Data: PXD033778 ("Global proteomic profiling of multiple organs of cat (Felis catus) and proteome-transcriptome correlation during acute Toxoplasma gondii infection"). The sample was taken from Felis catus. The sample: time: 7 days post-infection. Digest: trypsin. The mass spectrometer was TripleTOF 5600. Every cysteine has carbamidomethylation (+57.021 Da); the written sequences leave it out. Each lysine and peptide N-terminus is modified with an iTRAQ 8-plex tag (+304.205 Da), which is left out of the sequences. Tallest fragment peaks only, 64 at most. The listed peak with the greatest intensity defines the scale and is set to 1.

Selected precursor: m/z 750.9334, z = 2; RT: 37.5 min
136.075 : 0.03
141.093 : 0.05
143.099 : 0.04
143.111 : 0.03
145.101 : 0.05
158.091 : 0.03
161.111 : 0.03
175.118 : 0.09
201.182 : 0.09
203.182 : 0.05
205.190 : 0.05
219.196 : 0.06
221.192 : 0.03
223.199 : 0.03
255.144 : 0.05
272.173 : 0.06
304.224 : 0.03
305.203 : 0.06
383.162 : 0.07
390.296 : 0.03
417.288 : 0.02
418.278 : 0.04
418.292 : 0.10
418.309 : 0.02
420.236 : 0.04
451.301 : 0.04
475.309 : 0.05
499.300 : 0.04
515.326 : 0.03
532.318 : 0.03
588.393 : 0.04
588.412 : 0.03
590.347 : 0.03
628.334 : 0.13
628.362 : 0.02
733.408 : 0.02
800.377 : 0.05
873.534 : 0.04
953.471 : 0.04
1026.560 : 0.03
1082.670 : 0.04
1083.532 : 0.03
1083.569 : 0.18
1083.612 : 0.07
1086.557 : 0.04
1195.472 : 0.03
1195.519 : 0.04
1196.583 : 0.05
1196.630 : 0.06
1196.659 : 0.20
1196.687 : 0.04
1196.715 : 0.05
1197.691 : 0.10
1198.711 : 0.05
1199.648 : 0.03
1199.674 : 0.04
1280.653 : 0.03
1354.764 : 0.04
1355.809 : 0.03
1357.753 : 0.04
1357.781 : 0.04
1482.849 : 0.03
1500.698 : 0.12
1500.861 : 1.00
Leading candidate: LGLLGDEQVPR, probability 99%
Elemental formula: C59[13C]7H113N18[15N]O20
Calculated monoisotopic mass: 1499.8614 Da
Precursor mass error: -6.1 ppm
Bond coverage: 8 of 10
Observed mass: 1499.852 Da
Order taken from the database: G5-D6, Q8-V9
Fragment ions:
175.118: y1 +R
272.173: y2 +P
499.300: y4 +QV
628.334: y5 +E
800.377: y7 +GD
1026.560: y9 +LL
1083.569: y10 +G
418.292: b1 +L
475.309: b2 +G
588.393: b3 +L
873.534: b6 +LGD
158.091: y1-NH3
255.144: y2-NH3
390.296: a1
1500.861: parent